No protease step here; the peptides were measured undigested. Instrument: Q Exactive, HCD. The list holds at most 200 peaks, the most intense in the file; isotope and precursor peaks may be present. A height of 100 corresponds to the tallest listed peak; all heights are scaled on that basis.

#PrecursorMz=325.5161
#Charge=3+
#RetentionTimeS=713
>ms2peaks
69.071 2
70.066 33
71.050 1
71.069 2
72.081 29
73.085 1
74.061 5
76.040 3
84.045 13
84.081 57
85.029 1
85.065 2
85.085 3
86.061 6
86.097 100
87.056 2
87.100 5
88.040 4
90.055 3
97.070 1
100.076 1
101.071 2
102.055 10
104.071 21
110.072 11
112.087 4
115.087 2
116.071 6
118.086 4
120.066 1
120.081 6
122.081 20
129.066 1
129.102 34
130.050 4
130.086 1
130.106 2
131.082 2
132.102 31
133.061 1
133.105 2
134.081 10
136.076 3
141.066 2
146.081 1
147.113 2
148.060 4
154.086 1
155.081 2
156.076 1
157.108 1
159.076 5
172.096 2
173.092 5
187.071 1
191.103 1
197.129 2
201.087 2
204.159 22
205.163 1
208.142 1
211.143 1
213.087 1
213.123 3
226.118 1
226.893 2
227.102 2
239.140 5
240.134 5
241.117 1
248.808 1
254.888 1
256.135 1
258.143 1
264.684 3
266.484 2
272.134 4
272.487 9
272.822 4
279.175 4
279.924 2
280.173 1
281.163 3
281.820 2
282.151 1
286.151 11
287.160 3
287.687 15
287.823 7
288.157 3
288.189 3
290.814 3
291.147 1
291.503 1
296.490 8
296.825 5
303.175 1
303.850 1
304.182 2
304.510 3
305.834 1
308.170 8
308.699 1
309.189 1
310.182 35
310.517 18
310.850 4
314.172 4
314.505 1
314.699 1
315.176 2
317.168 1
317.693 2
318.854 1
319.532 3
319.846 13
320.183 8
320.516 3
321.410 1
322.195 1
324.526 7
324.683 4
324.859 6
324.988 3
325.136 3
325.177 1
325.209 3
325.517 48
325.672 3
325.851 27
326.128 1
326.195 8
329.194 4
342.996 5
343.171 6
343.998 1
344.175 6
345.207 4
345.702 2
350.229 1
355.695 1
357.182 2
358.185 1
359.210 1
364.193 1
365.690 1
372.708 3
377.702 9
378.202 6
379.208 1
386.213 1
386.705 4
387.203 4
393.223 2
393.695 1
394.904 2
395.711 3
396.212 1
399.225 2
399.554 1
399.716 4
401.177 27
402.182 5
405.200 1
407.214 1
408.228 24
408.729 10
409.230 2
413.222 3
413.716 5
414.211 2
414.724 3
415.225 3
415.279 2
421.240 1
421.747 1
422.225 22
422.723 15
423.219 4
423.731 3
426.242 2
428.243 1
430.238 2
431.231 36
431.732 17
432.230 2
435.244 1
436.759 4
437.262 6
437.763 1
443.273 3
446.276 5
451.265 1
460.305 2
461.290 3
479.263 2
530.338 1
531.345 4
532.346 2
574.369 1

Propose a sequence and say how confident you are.
REDKRSAL
Probability: 0.95

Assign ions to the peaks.
ion	m/z
immonium E-H2O	84.045
immonium K-NH3	84.081
immonium K-NH3 isotope	85.085
immonium L/I	86.097
immonium L/I isotope	87.100
immonium D	88.040
immonium E	102.055
immonium R-NH3	112.087
y1	132.102
y1 isotope	133.105
b4-H2O++	256.135
y5-NH3++	279.175
b2	286.151
y5++	287.687
y5++ isotope	288.189
int. RSA	315.176
precursor-NH3+++	319.846
precursor-NH3+++ isotope	320.183
precursor-NH3+++ 2nd isotope	320.516
precursor+++	325.517
precursor+++ isotope	325.851
b6-H2O++	377.702
b6-H2O++ isotope	378.202
b6++	386.705
b6++ isotope	387.203
b3	401.177
b3 isotope	402.182
b7-H2O++	413.222
b7-NH3++	413.716
b7++	422.225
b7++ isotope	422.723
int. KRSA	443.273
y4	446.276
y5	574.369

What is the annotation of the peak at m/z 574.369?
m/z 574.369 is y5: the last 5 residues (KRSAL), charge 1+.